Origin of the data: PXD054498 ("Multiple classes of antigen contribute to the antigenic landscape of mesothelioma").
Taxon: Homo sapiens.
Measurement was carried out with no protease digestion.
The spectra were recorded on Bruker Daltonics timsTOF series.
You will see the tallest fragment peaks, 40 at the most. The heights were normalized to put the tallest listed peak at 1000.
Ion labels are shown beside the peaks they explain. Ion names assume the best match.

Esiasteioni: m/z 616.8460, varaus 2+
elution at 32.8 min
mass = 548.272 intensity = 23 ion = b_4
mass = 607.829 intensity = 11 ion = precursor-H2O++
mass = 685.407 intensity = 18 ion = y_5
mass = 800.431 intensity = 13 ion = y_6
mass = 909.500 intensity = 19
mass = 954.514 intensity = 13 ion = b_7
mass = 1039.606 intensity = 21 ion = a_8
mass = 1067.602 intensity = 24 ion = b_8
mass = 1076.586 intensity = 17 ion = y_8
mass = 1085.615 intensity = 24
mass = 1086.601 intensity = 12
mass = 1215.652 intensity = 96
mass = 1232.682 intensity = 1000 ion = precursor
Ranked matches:
- RYIDRIHIF, strong, 90%
Modified residues: none | Elemental formula: C58H89N17O13 | Precursor mass error: -4.2 ppm | Matched intensity: 88% | Cleavages seen: 5 of 8 | Order not shown by the fragments: Y2-I3, R5-H7